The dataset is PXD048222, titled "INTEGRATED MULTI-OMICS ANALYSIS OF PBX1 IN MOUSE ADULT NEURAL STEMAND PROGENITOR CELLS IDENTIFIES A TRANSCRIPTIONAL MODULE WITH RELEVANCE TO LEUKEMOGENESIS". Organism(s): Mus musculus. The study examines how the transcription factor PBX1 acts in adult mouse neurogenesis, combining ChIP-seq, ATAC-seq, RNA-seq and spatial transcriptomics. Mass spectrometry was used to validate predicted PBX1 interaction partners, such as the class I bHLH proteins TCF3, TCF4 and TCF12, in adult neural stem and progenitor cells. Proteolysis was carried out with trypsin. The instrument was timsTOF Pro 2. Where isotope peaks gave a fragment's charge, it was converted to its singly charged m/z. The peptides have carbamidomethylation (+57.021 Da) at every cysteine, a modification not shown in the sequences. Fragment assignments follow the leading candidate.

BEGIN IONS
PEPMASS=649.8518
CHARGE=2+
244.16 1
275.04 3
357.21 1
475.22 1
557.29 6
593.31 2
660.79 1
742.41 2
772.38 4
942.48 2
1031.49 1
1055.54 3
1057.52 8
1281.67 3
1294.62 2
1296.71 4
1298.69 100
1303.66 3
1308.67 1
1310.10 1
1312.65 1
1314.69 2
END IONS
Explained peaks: b3 357.21; y5 557.29; y11^2 593.31; b7 742.41; y7 772.38; y9 942.48; b10 1055.54; y10 1057.52; parent 1298.69
Sequences that fit: {"LKDGLSQPSEPK": "99%"}
Modified residues: none; Formula: C56H95N15O20; Calculated monoisotopic mass: 1297.6878 Da; Share of listed intensity explained: 84%; Source protein: Nucleolar RNA helicase 2 (Ddx21, Q9JIK5); Location: 221-232; Protein's organism: Mus musculus; Residues whose order the peaks leave open: G4-L5, S6-Q7, P8-E10, P11-K12